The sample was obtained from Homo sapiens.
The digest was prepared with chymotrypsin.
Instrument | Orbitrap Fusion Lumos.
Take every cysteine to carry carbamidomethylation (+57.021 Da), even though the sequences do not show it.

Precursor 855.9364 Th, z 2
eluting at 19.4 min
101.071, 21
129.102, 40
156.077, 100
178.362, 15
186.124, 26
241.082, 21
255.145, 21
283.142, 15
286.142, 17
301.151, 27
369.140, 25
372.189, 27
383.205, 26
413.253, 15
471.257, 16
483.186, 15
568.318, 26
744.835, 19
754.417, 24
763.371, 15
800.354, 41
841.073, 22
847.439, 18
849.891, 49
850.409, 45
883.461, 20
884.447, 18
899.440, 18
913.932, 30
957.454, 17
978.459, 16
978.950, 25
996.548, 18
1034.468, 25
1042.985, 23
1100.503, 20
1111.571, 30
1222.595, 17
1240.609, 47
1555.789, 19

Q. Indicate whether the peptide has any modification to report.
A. No, none.

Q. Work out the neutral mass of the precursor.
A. The calculation (m/z − 1.00728) × 2 returns 1709.858 Da.

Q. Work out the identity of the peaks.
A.
156.077 → y1
255.145 → y2
383.205 → y4
568.318 → y6
754.417 → y8
883.461 → y9
996.548 → y10
1111.571 → y11
1240.609 → y12
763.371 → y15++
186.124 → b2
301.151 → b3
372.189 → b4
471.257 → b5
957.454 → b9
1555.789 → b16
1222.595 → y12-H2O
283.142 → b3-H2O
286.142 → internal-DAV

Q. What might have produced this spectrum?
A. GKDAVEDLESVGKGAVH, very high, 99%

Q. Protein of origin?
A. Dermcidin (DCD, P81605), residues 84 to 100.

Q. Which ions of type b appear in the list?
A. b2, b3, b4, b5, b9 and b16.

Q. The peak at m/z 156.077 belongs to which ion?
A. m/z 156.077 is identified as y1, representing the last residue (H), charge 1+.